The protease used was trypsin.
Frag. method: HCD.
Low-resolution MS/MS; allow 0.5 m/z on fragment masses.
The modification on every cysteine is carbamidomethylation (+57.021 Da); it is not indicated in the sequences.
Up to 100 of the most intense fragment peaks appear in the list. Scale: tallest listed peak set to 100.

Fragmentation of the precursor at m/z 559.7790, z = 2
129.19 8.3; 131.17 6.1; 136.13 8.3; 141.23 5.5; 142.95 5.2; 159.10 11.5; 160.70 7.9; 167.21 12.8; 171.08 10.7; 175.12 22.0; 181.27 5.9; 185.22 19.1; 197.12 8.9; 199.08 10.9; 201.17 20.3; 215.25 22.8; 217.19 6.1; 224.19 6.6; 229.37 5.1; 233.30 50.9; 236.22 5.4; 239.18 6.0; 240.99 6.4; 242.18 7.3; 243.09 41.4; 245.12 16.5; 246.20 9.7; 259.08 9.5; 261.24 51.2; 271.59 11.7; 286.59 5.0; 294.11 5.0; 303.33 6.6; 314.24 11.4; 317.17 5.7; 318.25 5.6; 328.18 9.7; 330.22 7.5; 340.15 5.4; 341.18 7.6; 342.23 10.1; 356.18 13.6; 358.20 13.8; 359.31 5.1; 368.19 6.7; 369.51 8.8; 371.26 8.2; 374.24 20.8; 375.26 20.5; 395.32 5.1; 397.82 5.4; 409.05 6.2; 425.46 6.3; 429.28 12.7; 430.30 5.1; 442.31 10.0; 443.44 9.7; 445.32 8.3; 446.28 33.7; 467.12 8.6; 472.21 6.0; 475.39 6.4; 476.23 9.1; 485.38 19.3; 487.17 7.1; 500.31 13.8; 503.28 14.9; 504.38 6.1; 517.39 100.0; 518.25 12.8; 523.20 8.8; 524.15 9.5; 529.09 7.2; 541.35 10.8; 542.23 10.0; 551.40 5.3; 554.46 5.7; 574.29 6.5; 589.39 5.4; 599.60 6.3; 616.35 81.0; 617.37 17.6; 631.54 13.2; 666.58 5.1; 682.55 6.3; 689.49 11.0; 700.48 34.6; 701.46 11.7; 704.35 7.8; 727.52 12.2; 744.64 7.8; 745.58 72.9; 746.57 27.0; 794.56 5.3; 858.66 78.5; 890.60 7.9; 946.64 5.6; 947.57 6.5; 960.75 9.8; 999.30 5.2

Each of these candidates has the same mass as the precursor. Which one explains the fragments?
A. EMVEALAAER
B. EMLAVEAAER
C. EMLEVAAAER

Option C. Count the b and y ions that match: 7 for A, 10 for B and 13 for C.

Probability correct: 99%
Peaks accounted for: y1 at 175.12 | a2 at 233.30 | b2-H2O at 243.09 | b2 at 261.24 | b3-H2O at 356.18 | y3-NH3 at 358.20 | b3 at 374.24 | y3 at 375.26 | y4-NH3 at 429.28 | y4-NH3 M+1 at 430.30 | y4 at 446.28 | y5-NH3 at 500.31 | b4 at 503.28 | b4 M+1 at 504.38 | y5 at 517.39 | y5 M+1 at 518.25 | y6 at 616.35 | y6 M+1 at 617.37 | y7 at 745.58 | y7 M+1 at 746.57 | y8 at 858.66